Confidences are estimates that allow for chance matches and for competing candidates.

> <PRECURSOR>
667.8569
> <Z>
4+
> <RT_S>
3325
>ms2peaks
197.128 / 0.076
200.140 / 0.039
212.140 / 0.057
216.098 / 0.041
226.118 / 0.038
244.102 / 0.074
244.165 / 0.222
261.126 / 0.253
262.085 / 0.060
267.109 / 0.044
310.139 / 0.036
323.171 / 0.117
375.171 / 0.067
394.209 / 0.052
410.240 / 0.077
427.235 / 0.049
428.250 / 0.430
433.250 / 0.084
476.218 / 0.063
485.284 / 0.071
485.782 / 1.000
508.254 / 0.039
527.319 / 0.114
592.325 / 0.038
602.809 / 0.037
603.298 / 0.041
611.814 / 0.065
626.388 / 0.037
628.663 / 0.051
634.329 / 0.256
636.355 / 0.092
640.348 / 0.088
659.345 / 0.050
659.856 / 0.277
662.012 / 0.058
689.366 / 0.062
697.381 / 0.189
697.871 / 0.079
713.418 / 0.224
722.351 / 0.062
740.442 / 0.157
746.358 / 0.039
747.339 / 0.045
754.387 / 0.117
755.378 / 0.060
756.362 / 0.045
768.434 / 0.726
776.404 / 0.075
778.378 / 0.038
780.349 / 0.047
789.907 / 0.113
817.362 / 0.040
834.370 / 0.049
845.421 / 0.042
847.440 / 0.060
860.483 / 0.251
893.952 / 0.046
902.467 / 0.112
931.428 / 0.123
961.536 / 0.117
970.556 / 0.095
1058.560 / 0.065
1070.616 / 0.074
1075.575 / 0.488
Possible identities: {"LAGRDALAPPQANGGPPDPGFLRPQR": 0.90}
Molecular formula: C117H186N38O34; Calculated monoisotopic mass: 2667.3994 Da; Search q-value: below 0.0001; Species: Homo sapiens; Residues whose order the peaks leave open: L1-A8, P10-Q11, N13-G15, P16-D18, P19-R26
Annotation: PQ internal at 226.118, PPD internal at 310.139, PPQ internal at 323.171, APPQ internal at 394.209, y11^3+ at 427.235, b9^2+ at 433.250, y8^2+ at 485.782, PPQAN internal at 508.254, y18^3+ at 634.329, y11^2+ at 640.348, y12-H2O^2+ at 659.856, a8 at 740.442, y14^2+ at 754.387, b8 at 768.434, y15^2+ at 789.907, y16-NH3^2+ at 845.421, y17-NH3^2+ at 893.952, y17^2+ at 902.467, y8 at 970.556
Probable second peptide in the scan: IM[Oxidation]NTFSVVPSPK/2 at m/z 668.35, with y2 at 244.165, b2 at 261.126, b3 at 375.171, y4 at 428.250, b4 at 476.218, y5 at 527.319, y6 at 626.388, y7 at 713.418, y8 at 860.483, y9 at 961.536, y10 at 1075.575

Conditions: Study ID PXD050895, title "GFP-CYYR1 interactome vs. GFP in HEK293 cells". Taxonomy: Homo sapiens. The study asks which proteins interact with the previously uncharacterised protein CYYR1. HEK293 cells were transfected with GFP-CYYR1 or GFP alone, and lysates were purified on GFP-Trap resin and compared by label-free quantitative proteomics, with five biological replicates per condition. Conditions of this sample: strain: HEK293; material: cell lysate; extract: GFP-Trap affinity pull-down. Peptides were generated by digestion with trypsin. Fragmentation by HCD; spectra measured on Q Exactive HF-X.